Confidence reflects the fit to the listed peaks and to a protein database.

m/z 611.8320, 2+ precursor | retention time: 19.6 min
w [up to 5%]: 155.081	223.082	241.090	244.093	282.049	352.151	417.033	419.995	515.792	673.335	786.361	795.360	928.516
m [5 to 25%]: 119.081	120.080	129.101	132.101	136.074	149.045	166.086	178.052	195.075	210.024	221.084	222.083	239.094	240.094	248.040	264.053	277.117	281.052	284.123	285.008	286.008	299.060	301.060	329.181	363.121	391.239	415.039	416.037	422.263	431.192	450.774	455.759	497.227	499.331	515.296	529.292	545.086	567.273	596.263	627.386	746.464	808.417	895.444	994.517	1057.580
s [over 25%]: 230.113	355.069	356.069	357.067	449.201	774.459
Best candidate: RTKIQFPGEF
Posterior probability: 99%
Molecular formula: C57H87N15O15
Theoretical neutral mass: 1221.6506 Da
Share of listed intensity explained: 21%
Bond coverage: 5 of 9
Source protein: Cilia- and flagella-associated protein 276 (CFAP276, Q5T5A4)
Position in protein: 105-114
Residues the ladder does not order: R1-I4, G8-E9
Annotation: 166.086 y1, 352.151 y3, 449.201 y4, 596.263 y5, 499.331 b4, 627.386 b5, 774.459 b6, 1057.580 b9, 529.292 b9^2+, 277.117 y2-H2O, 431.192 y4-H2O, 455.759 b8-H2O^2+, 746.464 a6, 120.080 Imm-F

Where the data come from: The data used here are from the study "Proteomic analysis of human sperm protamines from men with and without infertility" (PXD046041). The specimen is from Homo sapiens. The study assesses protamine isoforms and post-translational modifications in human sperm to find how they differ in infertile men with reduced sperm motility or low sperm count. Sperm from fertile normozoospermic men, infertile asthenozoospermic men and infertile oligoasthenoteratozoospermic men were analysed by top-down and bottom-up LC-MS. These bottom-up runs digest gel-isolated protamine bands with trypsin, chymotrypsin or elastase. Hypotonic sperm lysis, reduction/alkylation, HCl acid extraction and TCA precipitation of protamines; SDS-PAGE protamine 1/2 bands digested with trypsin, chymotrypsin or elastase; nanoLC C18 30 min gradient, Orbitrap Fusion Lumos data-dependent MS/MS. The sample: material: sperm; extract: acid-extracted protamines, gel bands of protamine 1 and 2. Digest: chymotrypsin. The instrument used was Orbitrap Fusion Lumos.